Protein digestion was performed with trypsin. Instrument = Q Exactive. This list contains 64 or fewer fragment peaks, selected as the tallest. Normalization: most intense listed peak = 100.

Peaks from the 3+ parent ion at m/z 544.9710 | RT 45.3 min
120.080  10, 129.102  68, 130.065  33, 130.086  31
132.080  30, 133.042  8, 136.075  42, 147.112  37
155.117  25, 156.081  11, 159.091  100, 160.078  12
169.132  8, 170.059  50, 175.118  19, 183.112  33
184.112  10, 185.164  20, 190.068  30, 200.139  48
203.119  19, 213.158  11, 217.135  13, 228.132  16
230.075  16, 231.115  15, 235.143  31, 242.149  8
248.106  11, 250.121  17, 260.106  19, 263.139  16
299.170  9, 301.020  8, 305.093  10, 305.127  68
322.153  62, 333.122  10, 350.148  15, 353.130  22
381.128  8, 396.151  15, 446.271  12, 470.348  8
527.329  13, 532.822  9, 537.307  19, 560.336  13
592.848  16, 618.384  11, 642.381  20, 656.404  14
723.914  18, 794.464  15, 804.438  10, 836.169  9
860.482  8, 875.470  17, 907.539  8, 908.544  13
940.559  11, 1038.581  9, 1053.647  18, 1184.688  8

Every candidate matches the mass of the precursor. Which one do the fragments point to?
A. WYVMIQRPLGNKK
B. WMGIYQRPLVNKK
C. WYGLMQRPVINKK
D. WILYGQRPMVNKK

Pick A, WYVMIQRPLGNKK.

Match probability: 0.99
Interpreted peaks: 129.102 = y1-H2O, 130.086 = y1-NH3, 136.075 = Imm-Y, 147.112 = y1, 159.091 = Imm-W, 322.153 = a2, 350.148 = b2, 446.271 = y4, 527.329 = y9 2+, 592.848 = y10 2+, 642.381 = y11 2+, 656.404 = y6, 723.914 = y12 2+, 940.559 = y8, 1053.647 = y9, 1184.688 = y10